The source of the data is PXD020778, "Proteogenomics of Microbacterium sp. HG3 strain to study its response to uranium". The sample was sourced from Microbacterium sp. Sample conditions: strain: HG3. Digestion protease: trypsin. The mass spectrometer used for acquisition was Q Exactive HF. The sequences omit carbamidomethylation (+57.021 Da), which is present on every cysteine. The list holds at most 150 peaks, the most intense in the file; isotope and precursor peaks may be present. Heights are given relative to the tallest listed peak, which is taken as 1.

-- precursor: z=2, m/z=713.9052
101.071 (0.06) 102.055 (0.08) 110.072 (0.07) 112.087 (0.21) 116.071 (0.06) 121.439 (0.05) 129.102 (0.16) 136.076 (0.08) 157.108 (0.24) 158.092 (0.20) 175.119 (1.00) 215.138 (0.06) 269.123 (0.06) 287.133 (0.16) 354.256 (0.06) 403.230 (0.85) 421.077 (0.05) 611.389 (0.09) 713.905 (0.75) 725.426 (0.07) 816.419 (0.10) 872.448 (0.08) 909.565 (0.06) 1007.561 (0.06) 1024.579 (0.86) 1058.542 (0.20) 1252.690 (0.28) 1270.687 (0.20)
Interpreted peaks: imm E 102.055 | imm R-NH3 112.087 | y1-H2O 157.108 | y1-NH3 158.092 | y1 175.119 | y2-NH3 287.133 | y3 403.230 | b5 611.389 | p²⁺ 713.905 | b6 725.426 | y7 816.419 | b8 909.565 | b9-NH3 1007.561 | b9 1024.579 | y9 1058.542 | b11 1252.690 | y11 1270.687
Assignment: RLVLENLADVER - 99%
Elemental formula: C61H107N19O20
Theoretical neutral mass: 1425.7940 Da
Precursor error: +1.3 ppm
Cleavages seen: 7 of 11
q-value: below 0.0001
Neutral mass: 1425.796 Da